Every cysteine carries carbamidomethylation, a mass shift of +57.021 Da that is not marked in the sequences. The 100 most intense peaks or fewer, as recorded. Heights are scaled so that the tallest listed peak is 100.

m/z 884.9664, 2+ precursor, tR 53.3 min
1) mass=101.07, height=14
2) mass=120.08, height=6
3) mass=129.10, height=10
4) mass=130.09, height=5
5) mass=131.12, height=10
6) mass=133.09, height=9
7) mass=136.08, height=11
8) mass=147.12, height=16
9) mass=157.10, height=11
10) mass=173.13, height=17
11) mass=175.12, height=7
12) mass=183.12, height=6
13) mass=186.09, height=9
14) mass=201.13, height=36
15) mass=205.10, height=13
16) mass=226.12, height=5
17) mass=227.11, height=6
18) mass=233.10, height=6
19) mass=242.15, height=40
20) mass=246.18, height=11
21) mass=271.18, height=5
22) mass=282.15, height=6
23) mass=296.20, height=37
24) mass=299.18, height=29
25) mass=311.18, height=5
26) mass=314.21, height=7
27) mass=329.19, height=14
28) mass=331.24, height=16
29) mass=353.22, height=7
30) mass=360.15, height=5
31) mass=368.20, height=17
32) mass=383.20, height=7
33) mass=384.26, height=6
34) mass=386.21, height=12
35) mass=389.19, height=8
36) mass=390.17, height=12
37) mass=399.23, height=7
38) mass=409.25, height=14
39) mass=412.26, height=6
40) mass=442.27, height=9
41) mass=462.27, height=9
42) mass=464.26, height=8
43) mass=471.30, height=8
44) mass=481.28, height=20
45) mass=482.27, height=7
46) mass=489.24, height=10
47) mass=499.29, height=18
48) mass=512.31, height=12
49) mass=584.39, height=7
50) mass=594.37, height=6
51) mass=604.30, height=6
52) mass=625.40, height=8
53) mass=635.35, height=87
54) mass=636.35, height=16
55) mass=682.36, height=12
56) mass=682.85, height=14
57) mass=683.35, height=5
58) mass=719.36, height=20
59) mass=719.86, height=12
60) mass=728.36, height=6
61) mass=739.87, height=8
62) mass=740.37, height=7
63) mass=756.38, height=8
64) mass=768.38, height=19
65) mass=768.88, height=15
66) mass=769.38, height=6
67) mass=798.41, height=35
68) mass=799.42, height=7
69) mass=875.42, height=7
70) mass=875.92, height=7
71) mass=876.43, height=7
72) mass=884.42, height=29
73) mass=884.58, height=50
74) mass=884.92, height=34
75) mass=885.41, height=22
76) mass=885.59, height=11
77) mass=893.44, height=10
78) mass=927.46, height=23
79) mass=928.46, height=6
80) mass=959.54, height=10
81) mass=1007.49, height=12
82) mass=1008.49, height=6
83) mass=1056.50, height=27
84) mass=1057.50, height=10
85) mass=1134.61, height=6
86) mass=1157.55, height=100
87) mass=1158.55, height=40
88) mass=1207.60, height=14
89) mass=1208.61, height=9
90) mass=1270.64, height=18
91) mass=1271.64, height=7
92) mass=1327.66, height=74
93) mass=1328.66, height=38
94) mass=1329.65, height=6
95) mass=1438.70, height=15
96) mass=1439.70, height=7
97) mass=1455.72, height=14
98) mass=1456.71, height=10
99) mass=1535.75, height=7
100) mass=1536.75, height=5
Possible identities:
1) LSIQGITEEYPEYVK: confident, 99%
Mods: none | Molecular formula: C81H125N17O27 | Error: +14.2 ppm | Share of listed intensity explained: 63% | Bonds covered: 12 of 14 | Observed mass: 1767.918 Da | Residues the ladder does not order: L1-S2, P11-E12
Annotation:
101.07	imm Q
129.10	y1-H2O
130.09	y1-NH3
136.08	imm Y
147.12	y1
173.13	a2
183.12	b2-H2O
186.09	int. QG
201.13	b2
227.11	int. PE
242.15	int. IQ
246.18	y2
296.20	b3-H2O
299.18	int. IQG
311.18	int. SIQ-H2O
314.21	b3
329.19	int. SIQ
360.15	int. TEE
386.21	int. SIQG
390.17	int. EYP
409.25	y3
412.26	int. IQGI
442.27	b4
471.30	a5
481.28	b5-H2O
489.24	int. PEYV
499.29	b5
594.37	b6-H2O
635.35	y5
636.35	y5 iso1
719.36	y12-H2O++
719.86	y12-H2O++ iso1
728.36	y12++
798.41	y6
799.42	y6 iso1
927.46	y7
928.46	y7 iso1
1056.50	y8
1057.50	y8 iso1
1157.55	y9
1158.55	y9 iso1
1270.64	y10
1271.64	y10 iso1
1327.66	y11
1328.66	y11 iso1
1438.70	y12-NH3
1439.70	y12-NH3 iso1
1455.72	y12

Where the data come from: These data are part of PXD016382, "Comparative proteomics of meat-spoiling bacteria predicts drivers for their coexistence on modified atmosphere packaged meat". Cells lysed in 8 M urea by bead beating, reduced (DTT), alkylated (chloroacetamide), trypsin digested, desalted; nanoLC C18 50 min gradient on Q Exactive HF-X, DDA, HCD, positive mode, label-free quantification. Conditions of this sample: material: bacterial cells; medium: meat simulation medium; time: exponential growth phase. Protein digestion was performed with trypsin. For these measurements the instrument was Q Exactive HF-X and fragmentation was done by HCD.